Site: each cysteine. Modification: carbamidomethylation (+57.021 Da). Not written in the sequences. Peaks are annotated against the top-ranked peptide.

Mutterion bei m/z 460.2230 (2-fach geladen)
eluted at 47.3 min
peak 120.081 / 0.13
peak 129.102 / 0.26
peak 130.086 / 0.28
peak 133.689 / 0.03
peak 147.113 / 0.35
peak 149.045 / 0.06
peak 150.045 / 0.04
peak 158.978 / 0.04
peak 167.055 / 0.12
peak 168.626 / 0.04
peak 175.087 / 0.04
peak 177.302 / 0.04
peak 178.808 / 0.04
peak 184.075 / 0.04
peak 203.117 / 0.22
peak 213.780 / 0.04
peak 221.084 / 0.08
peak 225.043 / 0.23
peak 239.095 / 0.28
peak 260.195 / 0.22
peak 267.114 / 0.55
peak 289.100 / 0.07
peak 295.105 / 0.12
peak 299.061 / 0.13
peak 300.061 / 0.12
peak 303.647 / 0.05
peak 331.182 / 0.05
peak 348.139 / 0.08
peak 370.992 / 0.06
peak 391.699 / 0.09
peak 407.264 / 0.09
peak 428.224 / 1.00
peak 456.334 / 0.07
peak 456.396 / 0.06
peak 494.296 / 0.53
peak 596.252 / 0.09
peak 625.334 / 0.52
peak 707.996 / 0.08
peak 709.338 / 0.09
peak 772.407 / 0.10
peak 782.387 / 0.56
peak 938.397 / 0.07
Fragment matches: 147.113 (y1 +K), 260.195 (y2 +L), 407.264 (y3 +F), 494.296 (y4 +S), 625.334 (y5 +M), 772.407 (y6 +F), 129.102 (y1-H2O), 130.086 (y1-NH3), 596.252 (b5-CH4SO), 709.338 (b6-CH4SO), 267.114 (a2), 428.224 (p-CH4SO^2), 120.081 (F immonium)
Potential peptides:
#1 M[+15.9949]FMSFLK (secure, 99%)
Precursor error: -3.1 ppm | Share of listed intensity explained: 59% | Bond coverage: 6 of 6 | Species: Homo sapiens | Neutral mass: 918.431 Da | Residues whose order the peaks leave open: none

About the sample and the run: Organism(s): Homo sapiens. Proteins were proteolysed with trypsin. Peptide fragmentation: HCD.